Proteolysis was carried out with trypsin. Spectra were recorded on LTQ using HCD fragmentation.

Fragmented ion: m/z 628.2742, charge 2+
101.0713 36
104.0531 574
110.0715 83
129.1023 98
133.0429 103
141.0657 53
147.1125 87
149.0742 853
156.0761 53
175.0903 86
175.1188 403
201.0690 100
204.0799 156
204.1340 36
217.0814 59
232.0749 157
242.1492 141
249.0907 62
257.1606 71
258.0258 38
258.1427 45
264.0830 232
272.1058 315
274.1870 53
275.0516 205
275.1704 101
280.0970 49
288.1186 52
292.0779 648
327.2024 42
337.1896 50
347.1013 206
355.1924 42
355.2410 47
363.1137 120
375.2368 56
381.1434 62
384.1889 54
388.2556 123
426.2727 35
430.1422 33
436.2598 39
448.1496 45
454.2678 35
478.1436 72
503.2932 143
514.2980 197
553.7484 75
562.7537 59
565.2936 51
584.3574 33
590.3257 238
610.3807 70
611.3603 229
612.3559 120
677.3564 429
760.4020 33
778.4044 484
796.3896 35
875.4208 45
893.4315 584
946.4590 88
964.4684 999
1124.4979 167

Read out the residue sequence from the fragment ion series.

At charge 2+, a precursor m/z of 628.2742 gives a neutral mass of 1254.534 Da.

y series read C-terminus first; origin at water plus a proton (19.018):
y1 175.1188: +156.1010 = R
y2 274.1870: +99.0682 = V
y3 375.2368: +101.0498 = T
y(n) 503.2932: +128.0564 = a gap, perhaps Q, or A + G
y(n) 590.3257: +87.0325 = S
y(n) 677.3564: +87.0307 = S
y(n) 778.4044: +101.0480 = T
y(n) 893.4315: +115.0271 = D
y(n) 964.4684: +71.0369 = A
y(n) 1124.4979: +160.0295 = C(+57.02)
How far from the last y ion to MH+? 131.04 = M

b series, N-terminal residue first, counted from a proton (1.007):
b2 292.0779: +291.0706 = a gap, perhaps C(+57.02) + M
b3 363.1137: +71.0358 = A
b4 478.1436: +115.0299 = D

Reading, N- to C-terminus: MC[Carbamidomethyl]ADTSS[128.0564 Da]TVR (unresolved stretches are given as masses).

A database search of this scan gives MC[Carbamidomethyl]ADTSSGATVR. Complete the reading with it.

128.0564 = GA (calculated 128.059)
Total: 1254.533 Da calculated, 1254.534 Da from the precursor.

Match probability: 99%
Peak annotations: 104.0531 (immonium M), 133.0429 (immonium C(cam)), 175.1188 (y1), 204.0799 (int. C[Carbamidomethyl]A-CO), 217.0814 (int. DT), 232.0749 (int. C[Carbamidomethyl]A), 257.1606 (y2-NH3), 264.0830 (a2), 274.1870 (y2), 288.1186 (int. ADT), 292.0779 (b2), 347.1013 (int. C[Carbamidomethyl]AD), 363.1137 (b3), 375.2368 (y3), 448.1496 (int. C[Carbamidomethyl]ADT), 478.1436 (b4), 503.2932 (y5), 553.7484 (y11-H2O²⁺), 562.7537 (y11²⁺), 590.3257 (y6), 677.3564 (y7), 778.4044 (y8), 875.4208 (y9-H2O), 893.4315 (y9), 946.4590 (y10-H2O), 964.4684 (y10), 1124.4979 (y11)